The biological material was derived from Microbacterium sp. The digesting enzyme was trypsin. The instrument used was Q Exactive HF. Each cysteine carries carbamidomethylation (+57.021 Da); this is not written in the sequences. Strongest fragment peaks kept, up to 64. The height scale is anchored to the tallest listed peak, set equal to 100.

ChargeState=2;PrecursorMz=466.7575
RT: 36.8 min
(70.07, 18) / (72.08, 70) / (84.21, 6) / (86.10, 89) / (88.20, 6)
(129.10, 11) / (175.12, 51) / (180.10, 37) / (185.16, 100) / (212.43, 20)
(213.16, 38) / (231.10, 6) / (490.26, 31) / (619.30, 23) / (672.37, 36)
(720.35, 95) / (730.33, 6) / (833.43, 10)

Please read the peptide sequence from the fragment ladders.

Converting the precursor at m/z 466.7575 (2+) to neutral mass gives 931.500 Da.

Beginning at water plus a proton (19.018), read the y ions from the C-terminus:
y1 175.12: +156.10 = R
y 490.26: +315.14 = possibly E + W (order not shown)
y 619.30: +129.04 = E
y 720.35: +101.05 = T
y 833.43: +113.08 = L/I
MH+ minus the last y ion: 99.08 = V

Combined: VLTE<315.14>R. These steps give only the mass of each gap. Leu and Ile weigh the same, so both are written L.

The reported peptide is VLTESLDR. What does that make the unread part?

SLD weighs 315.143, for the gap of 315.14.
Peptide mass: 931.497 Da (calculated).

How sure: high, 99%
Peak identities: imm V 72.08, imm L/I 86.10, y1 175.12, a2 185.16, b2 213.16, int(TE) 231.10, y4 490.26, y5 619.30, y6 720.35, y7 833.43